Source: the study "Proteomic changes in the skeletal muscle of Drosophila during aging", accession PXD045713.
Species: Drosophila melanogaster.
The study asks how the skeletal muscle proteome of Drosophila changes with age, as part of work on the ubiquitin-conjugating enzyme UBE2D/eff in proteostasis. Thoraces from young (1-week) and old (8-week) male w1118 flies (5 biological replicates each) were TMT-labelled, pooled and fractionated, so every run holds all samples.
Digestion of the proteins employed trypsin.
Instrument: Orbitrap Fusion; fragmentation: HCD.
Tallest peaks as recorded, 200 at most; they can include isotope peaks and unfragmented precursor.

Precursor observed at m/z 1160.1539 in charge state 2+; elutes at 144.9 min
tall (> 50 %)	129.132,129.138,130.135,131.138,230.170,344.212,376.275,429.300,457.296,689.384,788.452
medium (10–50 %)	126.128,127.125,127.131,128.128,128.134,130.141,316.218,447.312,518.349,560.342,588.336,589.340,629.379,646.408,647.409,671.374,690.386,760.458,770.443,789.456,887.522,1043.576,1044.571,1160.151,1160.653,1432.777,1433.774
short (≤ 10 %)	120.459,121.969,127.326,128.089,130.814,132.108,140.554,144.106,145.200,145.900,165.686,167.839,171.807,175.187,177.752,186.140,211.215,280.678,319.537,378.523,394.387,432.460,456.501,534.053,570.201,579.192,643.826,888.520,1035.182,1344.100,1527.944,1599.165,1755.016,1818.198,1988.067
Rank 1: (tmt)-NIMTVVSSIEEQLQAAK(tmt) [near certain, 99%]
Modified residues: a TMT 6/10/11-plex tag on the N-terminus and a TMT 6/10/11-plex tag on K17 | Calculated monoisotopic mass: 2318.2921 Da | Matched intensity: 83% | Cleavages seen: 10 of 16 | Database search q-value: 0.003 | Source protein: Apolipoprotein lipid transfer particle (Apoltp, Q7KTG2) | Residues: 4062-4078 | Species: Drosophila melanogaster
Explained peaks:
376.275	y1
447.312	y2
518.349	y3
646.408	y4
344.212	b1
457.296	b2
588.336	b3
689.384	b4
788.452	b5
887.522	b6
629.379	y4-NH3
671.374	b4-H2O
770.443	b5-H2O
1043.576	b8-H2O
316.218	a1
429.300	a2
560.342	a3
760.458	a5
1160.151	prec(2+)
230.170	whole tag
126.128	reporter ion
127.125	reporter ion
127.131	reporter ion
128.128	reporter ion
128.134	reporter ion
129.132	reporter ion
129.138	reporter ion
130.135	reporter ion
130.141	reporter ion
131.138	reporter ion
589.340	b3 iso1
647.409	y4 iso1
690.386	b4 iso1
789.456	b5 iso1
888.520	b6 iso1
1044.571	b8-H2O iso1
1160.653	prec(2+) iso1